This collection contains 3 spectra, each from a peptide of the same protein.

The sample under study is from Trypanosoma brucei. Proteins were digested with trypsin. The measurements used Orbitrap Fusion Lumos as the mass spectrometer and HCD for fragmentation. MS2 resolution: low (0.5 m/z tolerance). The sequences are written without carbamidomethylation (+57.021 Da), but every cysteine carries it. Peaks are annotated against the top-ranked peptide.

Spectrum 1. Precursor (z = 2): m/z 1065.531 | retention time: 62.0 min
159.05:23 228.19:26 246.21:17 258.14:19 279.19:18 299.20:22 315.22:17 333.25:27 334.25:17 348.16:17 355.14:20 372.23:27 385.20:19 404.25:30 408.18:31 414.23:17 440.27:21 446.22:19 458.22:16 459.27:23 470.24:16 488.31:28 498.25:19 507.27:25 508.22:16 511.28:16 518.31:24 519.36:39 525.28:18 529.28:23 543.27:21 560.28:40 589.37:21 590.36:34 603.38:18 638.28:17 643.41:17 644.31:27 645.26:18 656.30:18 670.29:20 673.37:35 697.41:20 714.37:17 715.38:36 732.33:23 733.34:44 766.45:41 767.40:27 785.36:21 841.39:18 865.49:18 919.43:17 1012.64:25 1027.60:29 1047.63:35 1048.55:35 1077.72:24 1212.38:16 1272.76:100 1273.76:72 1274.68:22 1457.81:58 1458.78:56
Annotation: 246.21 = y2 +VK | 488.31 = y4 +EL | 603.38 = y5 +D | 766.45 = y6 +Y | 865.49 = y7 +V | 1012.64 = y8 +F | 1272.76 = y10 +PY | 1457.81 = y12 +GQ | 446.22 = b4 | 560.28 = b5 +N | 673.37 = b6 +I | 228.19 = y2-H2O | 299.20 = b3-H2O | 543.27 = b5-NH3 | 656.30 = b6-NH3 | 841.39 = b8-NH3 | 1273.76 = y10 isotope | 1458.78 = y12 isotope
Assignment: TSQENIGQPYFVYDELVK
ID confidence: confident, 99%

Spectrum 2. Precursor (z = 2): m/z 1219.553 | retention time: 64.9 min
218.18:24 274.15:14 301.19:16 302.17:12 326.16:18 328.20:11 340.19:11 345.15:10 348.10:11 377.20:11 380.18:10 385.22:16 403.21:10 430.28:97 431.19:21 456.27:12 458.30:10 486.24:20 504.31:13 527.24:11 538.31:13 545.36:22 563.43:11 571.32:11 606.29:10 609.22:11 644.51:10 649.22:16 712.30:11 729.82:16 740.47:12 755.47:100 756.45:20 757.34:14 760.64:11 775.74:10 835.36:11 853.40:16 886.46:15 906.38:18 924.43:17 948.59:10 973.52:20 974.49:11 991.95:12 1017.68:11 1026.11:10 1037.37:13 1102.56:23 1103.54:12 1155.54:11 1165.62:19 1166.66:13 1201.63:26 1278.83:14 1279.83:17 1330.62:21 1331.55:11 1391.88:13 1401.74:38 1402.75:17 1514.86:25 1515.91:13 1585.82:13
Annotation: 218.18 = y2 +AK | 430.28 = y4 +PD | 545.36 = y5 +D | 755.47 = y7 +PI | 886.46 = y8 +M | 973.52 = y9 +S | 1102.56 = y10 +E | 1201.63 = y11 +V | 1330.62 = y12 +E | 1401.74 = y13 +A | 1514.86 = y14 +L | 1585.82 = y15 +A | 274.15 = b3 +TGD | 403.21 = b4 +E | 504.31 = b5 +T | 853.40 = b8 +YDA | 924.43 = b9 +A | 1037.37 = b10 +L | 385.22 = b4-H2O | 486.24 = b5-H2O | 649.22 = b6-H2O | 835.36 = b8-H2O | 906.38 = b9-H2O | 431.19 = y4 isotope | 756.45 = y7 isotope | 974.49 = y9 isotope | 1103.54 = y10 isotope | 1331.55 = y12 isotope | 1402.75 = y13 isotope | 1515.91 = y14 isotope
Assignment: TGDETYDAALAEVESMPIDPDAK
ID confidence: confident, 99%

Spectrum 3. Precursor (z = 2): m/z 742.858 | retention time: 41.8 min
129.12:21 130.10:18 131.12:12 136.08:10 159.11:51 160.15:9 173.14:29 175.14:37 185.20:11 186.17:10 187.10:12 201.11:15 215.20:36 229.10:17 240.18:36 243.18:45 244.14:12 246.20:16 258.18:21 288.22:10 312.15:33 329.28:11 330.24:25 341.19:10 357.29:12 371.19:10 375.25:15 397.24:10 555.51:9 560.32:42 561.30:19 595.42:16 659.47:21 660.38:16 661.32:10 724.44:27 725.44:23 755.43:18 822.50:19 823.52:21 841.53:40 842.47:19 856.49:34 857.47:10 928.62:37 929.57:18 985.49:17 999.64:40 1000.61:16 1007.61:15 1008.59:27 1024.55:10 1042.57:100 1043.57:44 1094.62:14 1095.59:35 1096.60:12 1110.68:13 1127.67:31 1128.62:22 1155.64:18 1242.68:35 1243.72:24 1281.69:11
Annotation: 175.14 = y1 +R | 288.22 = y2 +I | 375.25 = y3 +S | 595.42 = y5 +GY | 755.43 = y6 +C | 856.49 = y7 +T | 985.49 = y8 +E | 1042.57 = y9 +G | 1155.64 = y10 +I | 1242.68 = y11 +S | 243.18 = b2 +LE | 330.24 = b3 +S | 1110.68 = b10 | 357.29 = y3-H2O | 1024.55 = y9-H2O | 312.15 = b3-H2O | 215.20 = a2 | 136.08 = Imm-Y | 857.47 = y7 isotope | 1043.57 = y9 isotope | 1243.72 = y11 isotope
Assignment: LESIGETCGYSIR
ID confidence: confident, 99%

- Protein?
  RNA editing associated helicase 2 (REH2, Q581T1).